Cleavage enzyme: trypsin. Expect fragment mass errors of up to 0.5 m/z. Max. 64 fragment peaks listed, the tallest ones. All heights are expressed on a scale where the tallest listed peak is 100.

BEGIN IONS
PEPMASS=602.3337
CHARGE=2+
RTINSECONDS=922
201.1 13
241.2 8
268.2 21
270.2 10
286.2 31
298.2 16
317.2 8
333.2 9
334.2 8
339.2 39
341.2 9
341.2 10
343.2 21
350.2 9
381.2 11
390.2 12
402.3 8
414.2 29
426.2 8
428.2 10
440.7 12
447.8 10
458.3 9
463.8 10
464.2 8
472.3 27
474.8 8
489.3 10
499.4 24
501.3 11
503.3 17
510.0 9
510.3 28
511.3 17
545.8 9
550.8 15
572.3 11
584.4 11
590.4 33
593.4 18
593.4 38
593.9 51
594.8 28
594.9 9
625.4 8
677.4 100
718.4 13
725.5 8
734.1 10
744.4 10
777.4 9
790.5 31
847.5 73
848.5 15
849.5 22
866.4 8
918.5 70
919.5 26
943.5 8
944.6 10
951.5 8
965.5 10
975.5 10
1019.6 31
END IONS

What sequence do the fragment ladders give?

Precursor m/z = 602.3337, charge = 2+, neutral mass = 1202.653 Da.

y ions: C-terminus first, starting mass water plus a proton (19.018):
y 333.2: +314.2 = a gap that fits K/Q + W (order open)
y 390.2: +57.0 = G
y 503.3: +113.1 = L/I
y 590.4: +87.1 = S
y 677.4: +87.0 = S
y 790.5: +113.1 = L/I
y 847.5: +57.0 = G
y 918.5: +71.0 = A
y 1019.6: +101.1 = T
Delta mass, final y ion to intact peptide (MH+): 184.1 = a gap that fits A + L/I, or P + S (order open)

The b series goes from the N-terminus, and its starting value is a proton (1.007):
b 286.2: +285.2 = a gap that fits E + R, or V + W (order open)
b 414.2: +128.0 = a gap that fits K/Q, or A + G (order open)

Combined: [184.1]TAGLSSLG[314.2]. These steps give only the mass of each gap. Mass does not tell L from I, so L stands for either.

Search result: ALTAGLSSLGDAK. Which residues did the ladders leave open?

184.1: AL, 184.121 by calculation
314.2: DAK, 314.159 by calculation
Whole peptide: calculated 1202.651 Da, measured 1202.653.

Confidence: 99%
Identified fragments: y2-NH3 (201.1), b3-H2O (268.2), b3 (286.2), y3 (333.2), b4-H2O or y7^2 (339.2), y4 (390.2), b5 (414.2), a6 (499.4), y5 (503.3), y6-H2O (572.3), y6 (590.4), p-H2O^2 (593.4), y7 (677.4), y8 (790.5), y9 (847.5), y9 isotope (848.5), y10 (918.5), y10 isotope (919.5), y11 (1019.6)